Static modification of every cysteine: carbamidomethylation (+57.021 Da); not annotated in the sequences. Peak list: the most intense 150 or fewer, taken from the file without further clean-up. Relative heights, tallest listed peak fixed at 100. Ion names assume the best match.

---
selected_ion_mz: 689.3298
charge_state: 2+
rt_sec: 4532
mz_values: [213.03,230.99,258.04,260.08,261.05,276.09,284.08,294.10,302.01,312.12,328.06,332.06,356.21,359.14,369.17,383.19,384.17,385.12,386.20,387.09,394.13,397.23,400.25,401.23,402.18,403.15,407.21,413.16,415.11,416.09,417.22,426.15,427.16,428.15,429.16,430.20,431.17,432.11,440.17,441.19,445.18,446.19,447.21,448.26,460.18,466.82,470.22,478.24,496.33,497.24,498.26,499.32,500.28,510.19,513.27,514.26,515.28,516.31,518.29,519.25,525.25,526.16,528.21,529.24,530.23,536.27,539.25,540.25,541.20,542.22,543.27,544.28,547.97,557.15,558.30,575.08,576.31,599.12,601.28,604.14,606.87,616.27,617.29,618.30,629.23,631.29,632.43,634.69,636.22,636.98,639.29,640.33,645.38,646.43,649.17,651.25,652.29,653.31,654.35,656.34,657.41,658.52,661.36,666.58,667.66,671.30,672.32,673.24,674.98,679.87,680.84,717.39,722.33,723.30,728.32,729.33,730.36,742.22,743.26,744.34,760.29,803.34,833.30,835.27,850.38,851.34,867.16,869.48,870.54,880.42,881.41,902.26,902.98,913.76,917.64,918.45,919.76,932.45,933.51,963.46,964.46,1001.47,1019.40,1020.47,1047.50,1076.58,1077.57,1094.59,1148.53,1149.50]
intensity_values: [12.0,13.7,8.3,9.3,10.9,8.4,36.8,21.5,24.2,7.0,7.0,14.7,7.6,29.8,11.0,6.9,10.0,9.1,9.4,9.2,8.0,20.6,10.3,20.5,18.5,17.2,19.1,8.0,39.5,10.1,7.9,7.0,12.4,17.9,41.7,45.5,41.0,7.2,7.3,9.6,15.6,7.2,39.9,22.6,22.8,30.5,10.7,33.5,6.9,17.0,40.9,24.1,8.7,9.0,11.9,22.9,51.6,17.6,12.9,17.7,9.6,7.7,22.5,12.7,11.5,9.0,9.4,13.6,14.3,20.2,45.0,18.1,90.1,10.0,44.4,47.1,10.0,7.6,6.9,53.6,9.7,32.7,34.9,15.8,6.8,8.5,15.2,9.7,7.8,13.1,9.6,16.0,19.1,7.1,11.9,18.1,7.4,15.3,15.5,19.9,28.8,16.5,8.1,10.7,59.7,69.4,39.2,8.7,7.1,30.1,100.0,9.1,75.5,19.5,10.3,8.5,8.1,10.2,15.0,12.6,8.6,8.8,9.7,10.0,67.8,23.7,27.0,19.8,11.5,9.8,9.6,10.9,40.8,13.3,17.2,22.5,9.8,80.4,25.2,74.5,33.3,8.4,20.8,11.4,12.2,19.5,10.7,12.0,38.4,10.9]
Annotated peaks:
b3-H2O	284.08
b3	302.01
y3	359.14
b4-H2O	397.23
b4	415.11
b4 isotope	416.09
y7++	426.15
y4	460.18
b5-H2O	510.19
b5	528.21
b6-NH3	639.29
b6	656.34
y6	722.33
y6 isotope	723.30
b7	803.34
y7	850.38
y7 isotope	851.34
b8	918.45
y8	963.46
y8 isotope	964.46
b9-H2O	1001.47
b9	1019.40
b9 isotope	1020.47
y9	1076.58
y9 isotope	1077.57
Proposed sequence: DGEIIQFDTPDK [99%]
Chemical formula: C60H92N14O23
Intensity explained: 21%
Bond coverage: 7 of 11
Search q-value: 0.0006
From protein: Quaternary amine transport ATP-binding protein (HNR31_003632, A0A7V9ZA65)
Position in protein: 212-223

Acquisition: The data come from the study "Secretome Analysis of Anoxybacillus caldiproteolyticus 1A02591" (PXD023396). Sampled organism(s): Thermaerobacillus caldiproteolyticus. Experimental condition: strain: 1A02591; material: culture supernatant (secretome); medium: casein medium (0.3% casein, 0.2% yeast extract, artificial seawater, pH 7.5); time: 12 h growth at 55°C; extract: TCA/acetone precipitated proteins, trypsin digest; genome: JAEILW000000000. Protein digestion was performed with trypsin. Instrument: LTQ Orbitrap Elite, CID. Expect fragment mass errors of up to 0.5 m/z.